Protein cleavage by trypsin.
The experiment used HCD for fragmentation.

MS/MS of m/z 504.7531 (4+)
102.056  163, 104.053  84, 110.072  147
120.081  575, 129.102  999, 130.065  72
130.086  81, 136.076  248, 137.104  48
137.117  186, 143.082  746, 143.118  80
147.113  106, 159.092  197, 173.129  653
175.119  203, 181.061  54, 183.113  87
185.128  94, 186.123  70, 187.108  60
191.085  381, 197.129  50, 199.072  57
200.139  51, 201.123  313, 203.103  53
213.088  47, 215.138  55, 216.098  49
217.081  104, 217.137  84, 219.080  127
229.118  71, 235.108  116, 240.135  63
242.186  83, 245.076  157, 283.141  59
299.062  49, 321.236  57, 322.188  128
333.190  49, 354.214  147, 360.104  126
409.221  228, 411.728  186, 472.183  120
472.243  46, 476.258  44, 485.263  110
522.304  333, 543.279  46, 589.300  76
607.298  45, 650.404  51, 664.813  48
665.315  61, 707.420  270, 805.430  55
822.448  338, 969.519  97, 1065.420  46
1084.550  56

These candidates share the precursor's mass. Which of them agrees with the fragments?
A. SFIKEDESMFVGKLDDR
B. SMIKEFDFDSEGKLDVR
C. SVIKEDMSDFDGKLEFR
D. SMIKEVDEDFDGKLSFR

Best fit: D
Ion types: b and y; matched: 2 for A, 3 for B, 4 for C and 16 for D.

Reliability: secure
Ions assigned: 102.06 imm(E) | 104.05 imm(M) | 120.08 imm(F) | 175.12 y1+ | 191.09 a2+ | 219.08 b2+ | 322.19 y2+ | 354.21 y6++ | 360.10 internal-DED | 409.22 y3+ | 411.73 y7++ | 472.24 internal-KEVD | 476.26 y8-H2O++ | 485.26 y8++ | 522.30 y4+ | 589.30 b5+ | 607.30 y10++ | 650.40 y5+ | 664.81 y11++ | 665.32 y11++ isotope | 707.42 y6+ | 805.43 y7-NH3+ | 822.45 y7+ | 969.52 y8+ | 1084.55 y9+